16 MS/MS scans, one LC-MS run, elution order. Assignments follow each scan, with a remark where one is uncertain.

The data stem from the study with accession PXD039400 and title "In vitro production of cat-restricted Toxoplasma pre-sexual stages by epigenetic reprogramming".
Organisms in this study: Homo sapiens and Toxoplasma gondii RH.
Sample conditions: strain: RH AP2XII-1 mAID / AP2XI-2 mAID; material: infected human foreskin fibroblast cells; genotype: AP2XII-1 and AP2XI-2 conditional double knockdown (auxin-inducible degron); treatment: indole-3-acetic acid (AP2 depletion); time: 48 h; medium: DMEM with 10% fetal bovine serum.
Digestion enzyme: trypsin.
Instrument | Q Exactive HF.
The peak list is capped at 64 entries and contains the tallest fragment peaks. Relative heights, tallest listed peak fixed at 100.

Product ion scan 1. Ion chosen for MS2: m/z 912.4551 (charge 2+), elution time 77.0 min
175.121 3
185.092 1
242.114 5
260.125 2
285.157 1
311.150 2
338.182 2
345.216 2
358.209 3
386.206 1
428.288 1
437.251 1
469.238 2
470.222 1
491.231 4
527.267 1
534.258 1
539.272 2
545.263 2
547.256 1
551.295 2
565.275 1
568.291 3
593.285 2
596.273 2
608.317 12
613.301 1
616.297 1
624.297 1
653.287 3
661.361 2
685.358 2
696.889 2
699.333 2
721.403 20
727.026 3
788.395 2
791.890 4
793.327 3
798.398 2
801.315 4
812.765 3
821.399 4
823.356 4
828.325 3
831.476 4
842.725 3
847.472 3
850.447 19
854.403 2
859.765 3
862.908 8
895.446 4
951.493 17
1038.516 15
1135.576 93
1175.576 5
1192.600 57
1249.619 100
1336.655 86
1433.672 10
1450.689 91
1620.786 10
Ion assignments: 175.121 [y1]; 338.182 [y2]; 437.251 [y3]; 551.295 [y4]; 608.317 [y5]; 721.403 [y6]; 850.447 [y7]; 951.493 [y8]; 1038.516 [y9]; 1135.576 [y10]; 568.291 [y10²⁺]; 1192.600 [y11]; 1249.619 [y12]; 1336.655 [y13]; 1450.689 [y14]; 1620.786 [y16]; 260.125 [b3]; 1175.576 [y11-NH3]; 1433.672 [y14-NH3]; 185.092 [b2-H2O]; 242.114 [b3-H2O]; 469.238 [b5-H2O]; 470.222 [b5-NH3]; 613.301 [b7-H2O]; 854.403 [b10-H2O]; 285.157 [GLN internal]; 386.206 [TGLN internal]
Assignment: TTGLNSGGPSTELGNVYR at M+1
Estimated confidence: 99%
Backbone bonds with an ion: 16 of 17

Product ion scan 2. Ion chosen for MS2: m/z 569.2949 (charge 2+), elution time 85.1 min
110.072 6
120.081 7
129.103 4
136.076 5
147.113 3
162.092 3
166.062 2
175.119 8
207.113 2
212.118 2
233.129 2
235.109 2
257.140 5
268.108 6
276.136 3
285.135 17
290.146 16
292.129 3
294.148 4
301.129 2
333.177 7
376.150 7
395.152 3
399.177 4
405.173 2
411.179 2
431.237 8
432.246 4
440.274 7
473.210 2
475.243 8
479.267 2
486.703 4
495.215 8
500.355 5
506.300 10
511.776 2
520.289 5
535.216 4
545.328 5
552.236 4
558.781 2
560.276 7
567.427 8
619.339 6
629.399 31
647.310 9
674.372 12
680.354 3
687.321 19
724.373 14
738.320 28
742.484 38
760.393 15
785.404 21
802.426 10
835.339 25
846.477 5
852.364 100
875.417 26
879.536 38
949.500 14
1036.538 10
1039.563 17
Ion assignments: 147.113 [y1]; 333.177 [y3]; 432.246 [y4]; 545.328 [y5]; 674.372 [y6]; 802.426 [y7]; 949.500 [y8]; 1036.538 [y9]; 129.103 [y1-H2O]; 785.404 [y7-NH3]; 120.081 [immonium F]
Assignment: TSFQELVGEK
Estimated confidence: 90%
Precursor error: +3.4 ppm | Backbone bonds with an ion: 8 of 9 | Termini: one end was not made by the enzyme

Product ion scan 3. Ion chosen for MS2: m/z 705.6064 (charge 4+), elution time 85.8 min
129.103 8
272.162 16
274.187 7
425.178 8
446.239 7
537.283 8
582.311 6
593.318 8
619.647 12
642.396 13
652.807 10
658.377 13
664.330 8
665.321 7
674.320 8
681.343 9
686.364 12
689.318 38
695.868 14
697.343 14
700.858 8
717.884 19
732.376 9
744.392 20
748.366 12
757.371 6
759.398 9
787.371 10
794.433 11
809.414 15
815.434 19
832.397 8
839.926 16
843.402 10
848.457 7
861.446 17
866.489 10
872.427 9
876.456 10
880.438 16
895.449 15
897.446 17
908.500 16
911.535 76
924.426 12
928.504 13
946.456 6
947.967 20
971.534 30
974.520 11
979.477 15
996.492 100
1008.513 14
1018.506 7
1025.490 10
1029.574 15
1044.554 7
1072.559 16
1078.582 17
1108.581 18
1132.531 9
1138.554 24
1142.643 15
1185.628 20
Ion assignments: 717.884 [y13²⁺]; 839.926 [y15²⁺]; 897.446 [y16²⁺]; 947.967 [y17²⁺]; 996.492 [y18²⁺]; 872.427 [b25³⁺]; 129.103 [y1-H2O]; 425.178 [b5-NH3]; 537.283 [b6-H2O]; 681.343 [b8-H2O]; 809.414 [b9-H2O]; 1008.513 [b11-NH3]; 700.858 [p-H2O⁴⁺]; 272.162 [LTG internal]
Assignment: QGAQGLGSKPTDEDALNRYEGVNLTGK at M+1
Estimated confidence: 60%

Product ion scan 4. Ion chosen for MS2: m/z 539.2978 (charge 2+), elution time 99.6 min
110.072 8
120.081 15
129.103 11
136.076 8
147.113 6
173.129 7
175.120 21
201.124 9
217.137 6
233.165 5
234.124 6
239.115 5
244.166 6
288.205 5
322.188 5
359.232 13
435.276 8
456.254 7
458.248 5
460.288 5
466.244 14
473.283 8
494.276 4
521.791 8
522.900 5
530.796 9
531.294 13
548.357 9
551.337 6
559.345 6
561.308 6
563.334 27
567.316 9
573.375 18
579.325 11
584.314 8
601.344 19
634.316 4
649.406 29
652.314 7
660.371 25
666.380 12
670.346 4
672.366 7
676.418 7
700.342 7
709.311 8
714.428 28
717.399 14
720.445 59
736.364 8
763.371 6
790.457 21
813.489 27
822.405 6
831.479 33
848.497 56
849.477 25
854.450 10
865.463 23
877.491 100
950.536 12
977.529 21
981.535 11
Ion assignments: 175.120 [y1]; 288.205 [y2]; 435.276 [y3]; 563.334 [y5]; 676.418 [y6]; 790.457 [y7]; 877.491 [y8]; 494.276 [y9-H2O²⁺]; 120.081 [immonium F]
Assignment: AQSNLGAFLR at M+1
Estimated confidence: 99%
Backbone bonds with an ion: 7 of 9

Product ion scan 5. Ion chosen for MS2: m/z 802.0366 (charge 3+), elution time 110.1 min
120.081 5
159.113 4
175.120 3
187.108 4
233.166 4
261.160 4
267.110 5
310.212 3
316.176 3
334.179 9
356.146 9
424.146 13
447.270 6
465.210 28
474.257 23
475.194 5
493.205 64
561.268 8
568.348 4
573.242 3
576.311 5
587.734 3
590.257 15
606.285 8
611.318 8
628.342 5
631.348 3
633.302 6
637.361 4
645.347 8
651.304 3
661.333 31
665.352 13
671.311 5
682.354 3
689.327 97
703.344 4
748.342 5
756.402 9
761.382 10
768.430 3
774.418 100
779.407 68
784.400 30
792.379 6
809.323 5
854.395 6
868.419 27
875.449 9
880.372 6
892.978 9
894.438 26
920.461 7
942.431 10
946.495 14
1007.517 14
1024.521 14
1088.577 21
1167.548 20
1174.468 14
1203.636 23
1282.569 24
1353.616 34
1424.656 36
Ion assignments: 474.257 [y4]; 611.318 [y5]; 682.354 [y6]; 779.407 [y7]; 894.438 [y8]; 1007.517 [y9]; 1167.548 [y10]; 1282.569 [y11]; 1353.616 [y12]; 1424.656 [y13]; 748.342 [y14²⁺]; 187.108 [b2]; 334.179 [b3]; 576.311 [b5]; 792.379 [b7]; 159.113 [a2]; 465.210 [HPTE internal]; 633.302 [PAHPTE internal]; 120.081 [immonium F]
Assignment: SVFLEESDAAADC(cam)IDPAHPTEK at M+2
Estimated confidence: 99%
Backbone bonds with an ion: 15 of 21

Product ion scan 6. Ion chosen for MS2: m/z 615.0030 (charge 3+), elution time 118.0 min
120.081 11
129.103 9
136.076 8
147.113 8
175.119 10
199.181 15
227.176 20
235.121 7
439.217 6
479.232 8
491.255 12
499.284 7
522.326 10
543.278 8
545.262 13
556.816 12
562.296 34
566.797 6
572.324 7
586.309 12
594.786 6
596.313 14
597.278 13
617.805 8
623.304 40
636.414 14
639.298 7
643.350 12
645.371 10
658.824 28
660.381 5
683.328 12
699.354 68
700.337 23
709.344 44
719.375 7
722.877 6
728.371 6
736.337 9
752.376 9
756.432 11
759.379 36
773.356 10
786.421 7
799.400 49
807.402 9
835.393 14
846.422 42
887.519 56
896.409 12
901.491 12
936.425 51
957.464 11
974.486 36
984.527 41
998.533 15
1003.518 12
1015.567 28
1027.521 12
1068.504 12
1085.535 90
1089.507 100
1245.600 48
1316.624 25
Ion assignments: 175.119 [y1]; 491.255 [y5]; 562.296 [y6]; 699.354 [y7]; 846.422 [y8]; 974.486 [y9]; 1089.507 [y10]; 545.262 [y10²⁺]; 594.786 [y11²⁺]; 1245.600 [y12]; 623.304 [y12²⁺]; 1316.624 [y13]; 658.824 [y13²⁺]; 709.344 [y14²⁺]; 227.176 [b2]; 957.464 [y9-NH3]; 479.232 [y9-NH3²⁺]; 700.337 [y14-H2O²⁺]; 799.400 [y16-H2O²⁺]; 636.414 [b7-H2O]; 199.181 [a2]; 120.081 [immonium F]
Assignment: LLVVTAGVDQFHATSAGR at M+1
Estimated confidence: 99%
Backbone bonds with an ion: 12 of 17

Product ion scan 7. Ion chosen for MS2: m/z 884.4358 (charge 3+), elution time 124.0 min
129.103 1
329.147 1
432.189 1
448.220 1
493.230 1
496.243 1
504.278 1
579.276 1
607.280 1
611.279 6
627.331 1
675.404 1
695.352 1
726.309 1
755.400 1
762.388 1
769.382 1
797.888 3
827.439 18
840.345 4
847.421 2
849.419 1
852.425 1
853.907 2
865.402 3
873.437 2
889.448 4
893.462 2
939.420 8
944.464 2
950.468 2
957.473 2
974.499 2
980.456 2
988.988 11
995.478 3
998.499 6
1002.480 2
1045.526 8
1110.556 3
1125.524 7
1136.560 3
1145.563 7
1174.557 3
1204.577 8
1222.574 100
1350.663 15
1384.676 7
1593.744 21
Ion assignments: 448.220 [y4]; 611.279 [y5]; 726.309 [y6]; 840.345 [y7]; 939.420 [y8]; 1125.524 [y10]; 1222.574 [y11]; 1350.663 [y12]; 1593.744 [y14]; 853.907 [y15²⁺]; 889.448 [y16²⁺]; 988.988 [y18²⁺]; 1045.526 [y19²⁺]; 1145.563 [y21²⁺]; 432.189 [b4]; 944.464 [b9]; 1204.577 [y11-H2O]; 980.456 [y18-NH3²⁺]; 1136.560 [y21-H2O²⁺]; 797.888 [b15-H2O²⁺]; 847.421 [b16-H2O²⁺]; 329.147 [QAE internal]
Assignment: MTQAELAQAINEKPSVVNDYESGR at M+1
Estimated confidence: 99%
Backbone bonds with an ion: 15 of 23

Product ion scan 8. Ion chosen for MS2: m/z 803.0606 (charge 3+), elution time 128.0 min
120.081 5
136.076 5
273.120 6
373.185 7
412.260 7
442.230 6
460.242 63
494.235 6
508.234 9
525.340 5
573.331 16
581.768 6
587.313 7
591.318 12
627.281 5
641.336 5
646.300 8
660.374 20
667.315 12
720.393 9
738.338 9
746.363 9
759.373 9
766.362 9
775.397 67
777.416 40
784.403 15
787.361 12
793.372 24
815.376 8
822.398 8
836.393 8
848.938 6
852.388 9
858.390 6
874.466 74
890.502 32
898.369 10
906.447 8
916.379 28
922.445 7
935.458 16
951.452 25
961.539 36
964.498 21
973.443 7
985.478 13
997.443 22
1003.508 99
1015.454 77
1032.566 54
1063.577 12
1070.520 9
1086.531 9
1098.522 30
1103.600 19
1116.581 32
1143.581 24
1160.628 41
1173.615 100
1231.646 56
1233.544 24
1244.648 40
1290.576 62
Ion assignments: 660.374 [y5]; 775.397 [y6]; 874.466 [y7]; 1003.508 [y8]; 1116.581 [y9]; 1173.615 [y10]; 587.313 [y10²⁺]; 1244.648 [y11]; 916.379 [b8]; 1015.454 [b9]; 508.234 [b9²⁺]; 581.768 [b10²⁺]; 1233.544 [b11]; 1290.576 [b12]; 985.478 [y8-H2O]; 852.388 [b8-CH4SO]; 898.369 [b8-H2O]; 951.452 [b9-CH4SO]; 997.443 [b9-H2O]; 1098.522 [b10-CH4SO]; 120.081 [immonium F]
Assignment: EAAM(ox)RPDEVFAGLEVDEEVRK at M+1
Estimated confidence: 90%
Backbone bonds with an ion: 9 of 20

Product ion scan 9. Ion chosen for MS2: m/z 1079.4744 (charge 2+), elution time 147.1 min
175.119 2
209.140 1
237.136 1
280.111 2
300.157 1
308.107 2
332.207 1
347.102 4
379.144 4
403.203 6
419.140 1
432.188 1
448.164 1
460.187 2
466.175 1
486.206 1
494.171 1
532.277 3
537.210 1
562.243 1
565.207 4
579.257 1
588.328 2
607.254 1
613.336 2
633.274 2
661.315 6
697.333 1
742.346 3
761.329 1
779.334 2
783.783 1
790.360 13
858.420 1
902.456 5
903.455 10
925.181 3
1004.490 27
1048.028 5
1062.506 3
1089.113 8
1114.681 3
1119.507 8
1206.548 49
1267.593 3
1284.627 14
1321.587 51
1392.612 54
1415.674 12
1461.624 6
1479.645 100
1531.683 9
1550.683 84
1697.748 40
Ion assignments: 175.119 [y1]; 532.277 [y4]; 661.315 [y5]; 790.360 [y6]; 1004.490 [y8]; 1119.507 [y9]; 1206.548 [y10]; 1321.587 [y11]; 1392.612 [y12]; 1479.645 [y13]; 1550.683 [y14]; 1697.748 [y15]; 300.157 [b3]; 460.187 [b4]; 607.254 [b5]; 1461.624 [y13-H2O]; 432.188 [a4]; 579.257 [a5]; 280.111 [C(cam)F-CO internal]; 308.107 [C(cam)F internal]; 347.102 [GEC(cam) internal]; 379.144 [C(cam)FA internal]; 419.140 [DSDT internal]; 466.175 [C(cam)FAS internal]; 494.171 [GEC(cam)F internal]
Assignment: IGEC(cam)FASADSDTIEEELDR at M+1
Estimated confidence: 50%
Runners-up: LGEC(cam)FASADSDTIEEELDR at M+1, probability 50%
I/L variants: identical fragment masses.

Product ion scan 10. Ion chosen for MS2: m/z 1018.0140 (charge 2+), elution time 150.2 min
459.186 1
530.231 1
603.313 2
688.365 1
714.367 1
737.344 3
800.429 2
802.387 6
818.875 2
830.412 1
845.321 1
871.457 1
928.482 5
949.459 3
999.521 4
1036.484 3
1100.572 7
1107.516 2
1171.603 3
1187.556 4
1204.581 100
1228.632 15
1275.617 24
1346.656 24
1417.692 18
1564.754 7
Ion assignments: 802.387 [y7]; 949.459 [y8]; 1036.484 [y9]; 1107.516 [y10]; 1204.581 [y11]; 1275.617 [y12]; 1346.656 [y13]; 1417.692 [y14]; 1564.754 [y15]; 688.365 [b6]; 1187.556 [y11-NH3]
Assignment: LVQEFAAAPASFPAC(cam)VAER at M+1
Estimated confidence: 99%
Backbone bonds with an ion: 9 of 18

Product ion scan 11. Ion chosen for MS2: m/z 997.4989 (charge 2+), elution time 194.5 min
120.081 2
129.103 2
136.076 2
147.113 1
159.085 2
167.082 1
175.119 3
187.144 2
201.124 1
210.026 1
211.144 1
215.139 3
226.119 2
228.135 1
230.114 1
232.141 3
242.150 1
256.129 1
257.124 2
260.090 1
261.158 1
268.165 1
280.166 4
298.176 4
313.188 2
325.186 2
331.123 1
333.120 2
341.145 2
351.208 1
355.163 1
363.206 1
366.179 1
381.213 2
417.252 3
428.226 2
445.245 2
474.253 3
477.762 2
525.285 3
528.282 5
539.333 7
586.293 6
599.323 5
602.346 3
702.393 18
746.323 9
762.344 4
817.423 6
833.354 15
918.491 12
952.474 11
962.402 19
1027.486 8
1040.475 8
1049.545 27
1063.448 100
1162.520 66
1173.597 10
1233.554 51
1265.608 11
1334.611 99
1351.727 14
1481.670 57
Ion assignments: 175.119 [y1]; 232.141 [y2]; 586.293 [y5]; 746.323 [y6]; 833.354 [y7]; 962.402 [y8]; 1063.448 [y9]; 1162.520 [y10]; 1233.554 [y11]; 1334.611 [y12]; 1481.670 [y13]; 215.139 [b2]; 381.213 [b4-H2O]; 187.144 [a2]; 201.124 [SL internal]; 211.144 [LP internal]; 226.119 [PQ internal]; 261.158 [LF internal]; 280.166 [LPS-H2O internal]; 298.176 [LPS internal]; 355.163 [PQE internal]; 445.245 [PSLF internal]; 120.081 [immonium F]
Assignment: TLPSLFTAVTESC(cam)PQEGR at M+1
Estimated confidence: 99%
Backbone bonds with an ion: 12 of 17

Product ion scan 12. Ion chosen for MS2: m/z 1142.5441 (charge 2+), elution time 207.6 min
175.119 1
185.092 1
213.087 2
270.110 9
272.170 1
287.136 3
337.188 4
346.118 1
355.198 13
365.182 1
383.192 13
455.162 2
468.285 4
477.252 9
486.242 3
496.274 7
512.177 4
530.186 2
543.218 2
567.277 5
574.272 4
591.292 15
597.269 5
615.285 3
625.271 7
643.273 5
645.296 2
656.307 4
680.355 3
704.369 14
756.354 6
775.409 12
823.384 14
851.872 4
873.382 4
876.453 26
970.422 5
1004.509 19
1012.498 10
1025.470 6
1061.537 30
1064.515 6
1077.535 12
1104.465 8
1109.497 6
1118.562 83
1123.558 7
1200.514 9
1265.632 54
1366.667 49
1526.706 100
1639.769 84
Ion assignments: 477.252 [y4]; 591.292 [y5]; 704.369 [y6]; 775.409 [y7]; 876.453 [y8]; 1004.509 [y9]; 1061.537 [y10]; 1118.562 [y11]; 1265.632 [y12]; 1366.667 [y13]; 1526.706 [y14]; 1639.769 [y15]; 530.186 [b5]; 643.273 [b6]; 756.354 [b7]; 574.272 [y5-NH3]; 455.162 [b4-H2O]; 512.177 [b5-H2O]; 625.271 [b6-H2O]; 185.092 [PD-CO internal]; 213.087 [PD internal]; 270.110 [PDG internal]; 287.136 [GQT internal]; 346.118 [NC(cam)A internal]; 383.192 [PDGI internal]; 496.274 [PDGIL internal]; 656.307 [PDGILC(cam) internal]
Assignment: EMPDGILC(cam)TFGGQTALNC(cam)AVK at M+2
Estimated confidence: 99%
Backbone bonds with an ion: 13 of 20

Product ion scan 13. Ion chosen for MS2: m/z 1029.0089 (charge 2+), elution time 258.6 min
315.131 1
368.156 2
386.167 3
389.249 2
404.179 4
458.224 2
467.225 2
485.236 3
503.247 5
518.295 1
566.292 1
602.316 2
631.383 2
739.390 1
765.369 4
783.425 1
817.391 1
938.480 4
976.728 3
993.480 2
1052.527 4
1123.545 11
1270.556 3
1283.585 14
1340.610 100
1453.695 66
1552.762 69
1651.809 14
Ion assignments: 389.249 [y3]; 518.295 [y4]; 631.383 [y5]; 938.480 [y7]; 1052.527 [y8]; 1123.545 [y9]; 1283.585 [y10]; 1340.610 [y11]; 1453.695 [y12]; 1552.762 [y13]; 404.179 [b5]; 503.247 [b6]; 602.316 [b7]; 315.131 [b4-H2O]; 386.167 [b5-H2O]; 485.236 [b6-H2O]
Assignment: SSSAAVVLGC(cam)ANC(cam)FLELTR at M+2
Estimated confidence: 99%
Backbone bonds with an ion: 11 of 18

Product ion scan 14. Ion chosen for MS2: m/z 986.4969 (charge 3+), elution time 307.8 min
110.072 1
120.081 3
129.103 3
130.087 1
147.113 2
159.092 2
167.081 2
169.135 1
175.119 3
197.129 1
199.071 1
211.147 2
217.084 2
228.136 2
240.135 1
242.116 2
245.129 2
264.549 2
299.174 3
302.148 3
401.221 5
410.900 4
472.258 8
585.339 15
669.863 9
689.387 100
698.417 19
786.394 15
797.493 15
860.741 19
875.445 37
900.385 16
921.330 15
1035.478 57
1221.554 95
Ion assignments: 147.113 [y1]; 689.387 [y7]; 875.445 [y9]; 1035.478 [y10]; 1221.554 [y11]; 245.129 [b2]; 302.148 [b3]; 401.221 [b4]; 472.258 [b5]; 585.339 [b6]; 698.417 [b7]; 797.493 [b8]; 129.103 [y1-H2O]; 130.087 [y1-NH3]; 786.394 [y8-H2O]; 228.136 [GVA internal]; 242.116 [GPS internal]; 120.081 [immonium F]; 159.092 [immonium W]
Assignment: PFGVALLVAGVDDQGPSLWC(cam)ADPSGTVTK
Estimated confidence: 90%
Precursor error: +1.6 ppm | Backbone bonds with an ion: 12 of 28

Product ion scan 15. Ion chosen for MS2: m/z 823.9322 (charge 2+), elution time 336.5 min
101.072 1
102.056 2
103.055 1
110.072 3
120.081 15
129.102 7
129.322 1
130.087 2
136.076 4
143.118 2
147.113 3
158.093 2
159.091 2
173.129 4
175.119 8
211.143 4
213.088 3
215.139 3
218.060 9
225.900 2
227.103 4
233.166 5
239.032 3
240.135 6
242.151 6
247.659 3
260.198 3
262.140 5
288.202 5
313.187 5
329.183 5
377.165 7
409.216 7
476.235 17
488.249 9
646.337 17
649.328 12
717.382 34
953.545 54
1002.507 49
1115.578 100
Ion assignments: 147.113 [y1]; 262.140 [y2]; 377.165 [y3]; 476.235 [y4]; 646.337 [y6]; 717.382 [y7]; 1002.507 [y10]; 1115.578 [y11]; 218.060 [b2]; 129.102 [y1-H2O]; 130.087 [y1-NH3]; 242.151 [AVA internal]; 313.187 [AVAA internal]
Assignment: GC(cam)LSLLDAVAAVVDDK at M+1
Estimated confidence: 99%
Backbone bonds with an ion: 9 of 15

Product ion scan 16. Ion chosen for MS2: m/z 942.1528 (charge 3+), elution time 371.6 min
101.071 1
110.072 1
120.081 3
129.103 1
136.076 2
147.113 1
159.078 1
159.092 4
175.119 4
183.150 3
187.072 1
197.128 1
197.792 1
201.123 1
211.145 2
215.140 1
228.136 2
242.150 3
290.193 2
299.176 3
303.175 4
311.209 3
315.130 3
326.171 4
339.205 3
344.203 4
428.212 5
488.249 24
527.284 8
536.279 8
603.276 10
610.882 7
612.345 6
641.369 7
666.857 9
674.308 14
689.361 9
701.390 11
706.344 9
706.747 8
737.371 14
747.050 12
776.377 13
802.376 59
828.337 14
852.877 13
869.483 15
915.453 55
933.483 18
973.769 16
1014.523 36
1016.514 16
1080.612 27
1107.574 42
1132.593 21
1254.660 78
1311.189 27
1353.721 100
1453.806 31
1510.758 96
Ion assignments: 175.119 [y1]; 488.249 [y4]; 603.276 [y5]; 674.308 [y6]; 802.376 [y7]; 915.453 [y8]; 1014.523 [y9]; 1510.758 [b14]; 315.130 [QAD internal]; 428.212 [LQAD internal]; 101.071 [immonium Q]; 110.072 [immonium H]; 136.076 [immonium Y]; 159.092 [immonium W]
Assignment: ALQEYEAVHALVDAWIVLQADSPER at M+1
Estimated confidence: 90%
Backbone bonds with an ion: 8 of 24